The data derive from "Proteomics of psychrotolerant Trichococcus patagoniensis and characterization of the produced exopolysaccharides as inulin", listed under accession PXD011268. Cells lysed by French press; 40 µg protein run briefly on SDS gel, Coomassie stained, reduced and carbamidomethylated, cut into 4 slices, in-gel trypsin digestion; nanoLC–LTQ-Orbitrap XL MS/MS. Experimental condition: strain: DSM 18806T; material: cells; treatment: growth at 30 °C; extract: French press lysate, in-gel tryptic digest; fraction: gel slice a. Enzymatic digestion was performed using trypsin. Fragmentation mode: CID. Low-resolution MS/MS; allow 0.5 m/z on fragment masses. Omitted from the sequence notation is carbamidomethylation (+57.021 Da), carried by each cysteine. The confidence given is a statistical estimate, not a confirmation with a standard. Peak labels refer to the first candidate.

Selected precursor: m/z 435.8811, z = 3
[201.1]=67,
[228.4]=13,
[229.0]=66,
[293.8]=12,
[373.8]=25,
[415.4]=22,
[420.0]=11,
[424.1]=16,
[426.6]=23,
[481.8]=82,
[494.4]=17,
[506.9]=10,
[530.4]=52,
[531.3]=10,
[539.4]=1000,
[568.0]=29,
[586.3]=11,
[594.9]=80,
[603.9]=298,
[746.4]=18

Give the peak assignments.
201.1 (a2) | 229.0 (b2) | 373.8 (y6++) | 481.8 (y8++) | 530.4 (y9-H2O++) | 539.4 (y9++) | 594.9 (y10-H2O++) | 603.9 (y10++) | 746.4 (y6)

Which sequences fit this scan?
VEDSETNDLKR (prob. 0.99)

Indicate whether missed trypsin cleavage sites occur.
1, C-terminal to K10.

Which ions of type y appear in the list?
y6, y8, y9 and y10.

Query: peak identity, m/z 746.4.
That's y6 at m/z 746.4, in other words the last 6 residues (TNDLKR), charge 1+.

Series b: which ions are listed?
b2.